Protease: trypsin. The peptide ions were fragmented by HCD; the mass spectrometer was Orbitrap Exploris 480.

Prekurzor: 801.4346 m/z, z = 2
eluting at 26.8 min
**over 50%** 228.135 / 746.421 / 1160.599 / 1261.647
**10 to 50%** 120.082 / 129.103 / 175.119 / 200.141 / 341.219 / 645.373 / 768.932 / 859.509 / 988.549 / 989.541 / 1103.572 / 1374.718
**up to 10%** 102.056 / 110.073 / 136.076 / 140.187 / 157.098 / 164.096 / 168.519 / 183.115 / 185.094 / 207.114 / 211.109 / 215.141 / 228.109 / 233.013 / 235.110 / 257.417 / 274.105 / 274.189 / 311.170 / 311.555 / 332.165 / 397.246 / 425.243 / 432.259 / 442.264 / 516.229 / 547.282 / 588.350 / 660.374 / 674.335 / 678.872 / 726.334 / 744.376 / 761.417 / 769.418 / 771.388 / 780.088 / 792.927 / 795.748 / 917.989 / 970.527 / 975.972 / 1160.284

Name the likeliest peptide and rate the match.
LNLTGDELTGSNIVR
Chance of being right: 0.99
Alternatives: none

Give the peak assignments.
102.056: immonium E
175.119: y1
200.141: a2
211.109: b2-NH3
215.141: internal-LT
228.135: b2
274.105: internal-TGD
274.189: y2
341.219: b3
425.243: b4-NH3
442.264: b4
588.350: y5
645.373: y6
726.334: b7-NH3
746.421: y7
792.927: parent-NH3(2+)
859.509: y8
988.549: y9
1103.572: y10
1160.599: y11
1261.647: y12

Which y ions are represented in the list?
y1, y2, y5, y6, y7, y8, y9, y10, y11 and y12.